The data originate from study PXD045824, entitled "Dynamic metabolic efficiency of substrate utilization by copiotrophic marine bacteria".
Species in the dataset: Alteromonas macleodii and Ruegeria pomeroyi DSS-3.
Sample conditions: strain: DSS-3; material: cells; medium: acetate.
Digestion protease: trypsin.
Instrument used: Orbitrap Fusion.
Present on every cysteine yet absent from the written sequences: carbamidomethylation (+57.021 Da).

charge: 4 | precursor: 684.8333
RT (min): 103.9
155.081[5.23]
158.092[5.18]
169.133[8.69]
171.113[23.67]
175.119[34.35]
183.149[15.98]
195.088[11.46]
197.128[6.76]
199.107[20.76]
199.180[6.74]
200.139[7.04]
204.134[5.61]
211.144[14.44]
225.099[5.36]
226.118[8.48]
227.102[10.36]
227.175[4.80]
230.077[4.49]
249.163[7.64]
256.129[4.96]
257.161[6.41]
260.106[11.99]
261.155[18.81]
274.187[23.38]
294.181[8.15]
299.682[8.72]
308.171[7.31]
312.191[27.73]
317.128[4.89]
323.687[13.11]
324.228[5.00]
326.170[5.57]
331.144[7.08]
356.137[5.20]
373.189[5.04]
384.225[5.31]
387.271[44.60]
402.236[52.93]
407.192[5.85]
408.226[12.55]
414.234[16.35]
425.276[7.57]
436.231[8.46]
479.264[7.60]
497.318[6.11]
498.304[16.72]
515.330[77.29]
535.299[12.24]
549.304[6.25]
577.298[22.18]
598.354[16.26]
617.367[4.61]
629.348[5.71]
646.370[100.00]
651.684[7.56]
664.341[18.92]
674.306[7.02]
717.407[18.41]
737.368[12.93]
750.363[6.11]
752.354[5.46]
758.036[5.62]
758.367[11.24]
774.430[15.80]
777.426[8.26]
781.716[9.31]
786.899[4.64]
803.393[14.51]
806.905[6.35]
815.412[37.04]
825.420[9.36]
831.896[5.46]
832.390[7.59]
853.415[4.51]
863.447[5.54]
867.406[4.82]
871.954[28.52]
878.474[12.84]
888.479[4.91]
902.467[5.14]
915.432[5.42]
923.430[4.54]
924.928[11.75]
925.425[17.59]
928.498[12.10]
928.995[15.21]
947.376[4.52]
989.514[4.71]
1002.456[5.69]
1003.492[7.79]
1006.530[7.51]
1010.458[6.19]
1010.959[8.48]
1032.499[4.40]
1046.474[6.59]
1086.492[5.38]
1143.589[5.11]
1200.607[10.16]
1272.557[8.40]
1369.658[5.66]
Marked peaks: 158.092 = y1-17, 171.113 = b2, 175.119 = y1, 199.107 = b4-17(2+), 200.139 = int AK, 225.099 = int SH, 227.102 = int PE, 230.077 = int DN, 257.161 = y2-17, 260.106 = int MQ, 274.187 = y2, 323.687 = y5(2+), 326.170 = int PEV, 331.144 = int AMQ, 356.137 = int SHM, 373.189 = int MQL, 387.271 = y3, 407.192 = int KDY, 414.234 = b4, 497.318 = y4-18, 498.304 = y4-17, 515.330 = y4, 549.304 = a5, 577.298 = b5, 629.348 = y5-17, 646.370 = y5, 717.407 = y6, 750.363 = b13(2+), 774.430 = y7, 803.393 = b7, 831.896 = b14(2+), 853.415 = y15(2+), 867.406 = b15(2+), 888.479 = y8, 902.467 = b8, 924.928 = b16(2+), 925.425 = b16(2+) 13C, 1003.492 = y9, 1010.458 = b18(2+), 1010.959 = b18(2+) 13C
Candidates, best first:
1. VAKDYPEVELSHMYADNGAMQLVR, probability 99%
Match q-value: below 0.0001
Protein match: 3-isopropylmalate dehydrogenase (leuB, Q5LWZ5)
Residues: 209-232
Precursor neutral mass: 2735.304 Da
Residues whose order the peaks leave open: V1-A2, K3-D4, P6-E7, L10-M13